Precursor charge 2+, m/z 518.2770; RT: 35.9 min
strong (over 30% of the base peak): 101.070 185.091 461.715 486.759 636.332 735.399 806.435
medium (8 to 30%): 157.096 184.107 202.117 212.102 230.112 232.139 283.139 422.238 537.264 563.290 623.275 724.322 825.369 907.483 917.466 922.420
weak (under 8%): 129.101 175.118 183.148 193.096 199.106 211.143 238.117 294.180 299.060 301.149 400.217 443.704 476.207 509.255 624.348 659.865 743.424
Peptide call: (+57.02)-ATAVVDGAFK [moderate]
Annotation:
m/z 101.07: a1
m/z 129.10: y1-18
m/z 202.12: a2
m/z 212.10: b2-18
m/z 230.11: b2
m/z 283.14: b3-18
m/z 294.18: y2
m/z 301.15: b3
m/z 400.22: b4
m/z 422.24: y4
m/z 537.26: y5
m/z 636.33: y6
m/z 735.40: y7
m/z 806.44: y8
m/z 907.48: y9

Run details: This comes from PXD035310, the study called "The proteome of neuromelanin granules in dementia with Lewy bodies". The sample was taken from Homo sapiens. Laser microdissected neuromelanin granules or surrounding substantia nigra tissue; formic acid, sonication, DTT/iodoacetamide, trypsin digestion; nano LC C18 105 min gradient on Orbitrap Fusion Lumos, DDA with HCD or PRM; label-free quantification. The proteins underwent trypsin digestion. For these measurements the instrument was Orbitrap Fusion Lumos and fragmentation was done by HCD.